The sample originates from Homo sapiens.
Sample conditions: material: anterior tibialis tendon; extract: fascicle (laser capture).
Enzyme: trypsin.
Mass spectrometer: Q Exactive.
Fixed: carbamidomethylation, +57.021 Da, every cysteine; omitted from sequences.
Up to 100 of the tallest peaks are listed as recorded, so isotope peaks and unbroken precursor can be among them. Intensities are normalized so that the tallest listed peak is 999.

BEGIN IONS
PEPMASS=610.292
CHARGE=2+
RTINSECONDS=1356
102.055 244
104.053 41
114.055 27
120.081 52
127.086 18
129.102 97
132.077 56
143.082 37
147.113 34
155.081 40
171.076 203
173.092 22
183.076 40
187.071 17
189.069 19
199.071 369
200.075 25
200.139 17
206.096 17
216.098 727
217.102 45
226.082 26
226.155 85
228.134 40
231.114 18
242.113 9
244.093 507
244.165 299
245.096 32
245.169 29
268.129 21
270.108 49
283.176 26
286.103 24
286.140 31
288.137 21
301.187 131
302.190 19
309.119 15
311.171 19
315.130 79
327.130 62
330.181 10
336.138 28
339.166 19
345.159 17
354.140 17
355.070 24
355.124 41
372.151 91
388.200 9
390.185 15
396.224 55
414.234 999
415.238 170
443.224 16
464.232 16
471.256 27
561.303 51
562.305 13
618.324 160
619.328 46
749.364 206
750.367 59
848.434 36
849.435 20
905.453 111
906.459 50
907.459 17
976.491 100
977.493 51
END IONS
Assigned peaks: -
Peptide candidates: none found
Measured neutral mass: 1218.569 Da